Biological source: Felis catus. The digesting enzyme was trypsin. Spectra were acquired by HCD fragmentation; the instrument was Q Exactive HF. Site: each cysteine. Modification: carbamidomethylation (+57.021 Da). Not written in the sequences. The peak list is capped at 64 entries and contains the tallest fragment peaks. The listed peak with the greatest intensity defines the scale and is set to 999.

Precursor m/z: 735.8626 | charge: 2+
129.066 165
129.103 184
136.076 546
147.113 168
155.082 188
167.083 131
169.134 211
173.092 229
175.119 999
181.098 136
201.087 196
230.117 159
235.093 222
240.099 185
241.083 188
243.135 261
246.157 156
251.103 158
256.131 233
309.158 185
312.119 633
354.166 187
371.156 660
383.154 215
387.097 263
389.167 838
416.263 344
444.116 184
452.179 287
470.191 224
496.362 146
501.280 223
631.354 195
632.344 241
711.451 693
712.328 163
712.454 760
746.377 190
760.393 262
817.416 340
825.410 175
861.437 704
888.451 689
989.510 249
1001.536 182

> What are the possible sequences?
- (pyro)-QEAASLAADNTQLR [near certain, 99%]

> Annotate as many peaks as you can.
175.119 (y1+); 888.451 (y8+); 312.119 (b3+); 416.263 (y3+); 817.416 (y7+); 452.179 (b5-H2O+); 470.191 (b5+); 501.280 (y9++); 383.154 (b4+); 631.354 (y5+); 746.377 (y6+); 241.083 (b2+); 1001.536 (y9+)